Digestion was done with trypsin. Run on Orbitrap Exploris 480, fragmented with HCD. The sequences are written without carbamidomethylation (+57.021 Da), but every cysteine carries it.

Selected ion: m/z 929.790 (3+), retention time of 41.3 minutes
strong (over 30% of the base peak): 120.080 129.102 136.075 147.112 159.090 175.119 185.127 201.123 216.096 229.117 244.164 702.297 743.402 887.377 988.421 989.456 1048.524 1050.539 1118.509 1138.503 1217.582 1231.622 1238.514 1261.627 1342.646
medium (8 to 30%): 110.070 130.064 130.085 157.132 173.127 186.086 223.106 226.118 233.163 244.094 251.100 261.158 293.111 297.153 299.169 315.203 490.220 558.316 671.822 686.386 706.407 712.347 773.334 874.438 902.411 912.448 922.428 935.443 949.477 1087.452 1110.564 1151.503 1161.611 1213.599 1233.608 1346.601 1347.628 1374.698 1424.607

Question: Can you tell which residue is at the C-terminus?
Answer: Lysine (K).

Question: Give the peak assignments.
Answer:
* 129.102 = y1-H2O
* 130.085 = y1-NH3
* 136.075 = imm Y
* 147.112 = y1
* 186.086 = internal-GGA
* 244.164 = y2
* 315.203 = y3
* 558.316 = y6
* 671.822 = b12++
* 686.386 = y8
* 706.407 = b6
* 712.347 = b13-H2O++
* 743.402 = y9
* 874.438 = y10
* 989.456 = y11
* 1050.539 = b10
* 1118.509 = y12
* 1213.599 = b11
* 1217.582 = y13
* 1342.646 = b12
* 1346.601 = y14

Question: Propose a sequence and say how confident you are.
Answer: KYTITVN(+0.98)GTAYEVEVEDMGGAAATAPK
Estimated confidence: strong, 90%

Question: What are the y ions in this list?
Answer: y1, y2, y3, y6, y8, y9, y10, y11, y12, y13 and y14.